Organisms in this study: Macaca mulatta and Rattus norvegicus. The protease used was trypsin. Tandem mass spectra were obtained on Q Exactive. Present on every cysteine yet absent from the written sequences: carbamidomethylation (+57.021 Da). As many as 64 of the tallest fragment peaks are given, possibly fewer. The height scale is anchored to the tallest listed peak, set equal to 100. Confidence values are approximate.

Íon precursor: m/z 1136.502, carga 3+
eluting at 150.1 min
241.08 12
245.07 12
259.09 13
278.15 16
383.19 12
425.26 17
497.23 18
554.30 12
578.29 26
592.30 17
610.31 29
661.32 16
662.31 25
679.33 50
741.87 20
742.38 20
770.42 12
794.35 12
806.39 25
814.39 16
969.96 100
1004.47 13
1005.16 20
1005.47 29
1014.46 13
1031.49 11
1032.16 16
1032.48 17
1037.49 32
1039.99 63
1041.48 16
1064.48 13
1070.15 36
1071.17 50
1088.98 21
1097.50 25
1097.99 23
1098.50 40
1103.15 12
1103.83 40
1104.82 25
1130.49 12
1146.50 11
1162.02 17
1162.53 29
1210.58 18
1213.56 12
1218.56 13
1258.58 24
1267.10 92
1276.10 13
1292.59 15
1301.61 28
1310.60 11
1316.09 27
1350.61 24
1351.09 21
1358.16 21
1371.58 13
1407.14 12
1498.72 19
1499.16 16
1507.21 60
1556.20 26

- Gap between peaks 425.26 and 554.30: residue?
  Here the gap is 129.04, a match for glutamate (E) with its residue mass of 129.04.

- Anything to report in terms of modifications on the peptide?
  Yes. Mods: phosphorylation on S7 and phosphorylation on S13.

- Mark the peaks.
  * 425.26 = y3 +LHR
* 554.30 = y4 +E
* 814.39 = y6 +ME
* 1014.46 = y8 +AE
* 1213.56 = y10 +QA
* 741.87 = y12 2+ +LR
* 806.39 = y13 2+ +E
* 969.96 = y16 2+ +PTE
* 1088.98 = y18 2+ +AS(ph)
* 1146.50 = y19 2+ +D
* 1316.09 = y22 2+ +PIE
* 383.19 = b4
* 497.23 = b5 +N
* 610.31 = b6 +L
* 1004.47 = y17-H3PO4 2+
* 1039.99 = y18-H3PO4 2+
* 1097.50 = y19-H3PO4 2+
* 1162.02 = y20-H3PO4 2+
* 1218.56 = y21-H3PO4 2+
* 1267.10 = y22-H3PO4 2+
* 1350.61 = y23-H3PO4 2+
* 1407.14 = y24-H3PO4 2+
* 1556.20 = y27-H3PO4 2+
* 278.15 = b3-H2O
* 592.30 = b6-H2O
* 679.33 = b7-H3PO4
* 1098.50 = b10-H2O
* 1371.58 = b13-H3PO4
* 1103.83 = prec-H3PO4 3+
* 1130.49 = prec-H2O 3+
* 241.08 = EE-H2O internal
* 245.07 = ED internal
* 259.09 = EE internal
* 742.38 = y12 2+ isotope
* 1162.53 = y20-H3PO4 2+ isotope

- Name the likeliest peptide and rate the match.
  TPPSNLS(ph)PIEDAS(ph)PTEELRQAAEMEELHR
Confidence: 99%

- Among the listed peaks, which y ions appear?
  y3, y4, y6, y8, y10, y12, y13, y16, y18, y19 and y22.

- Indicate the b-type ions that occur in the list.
  b4, b5 and b6.

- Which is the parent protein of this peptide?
  Protein piccolo (Pclo, Q9JKS6, Rattus norvegicus), residues 1772 to 1800; it is shared, with other genes numbering 5.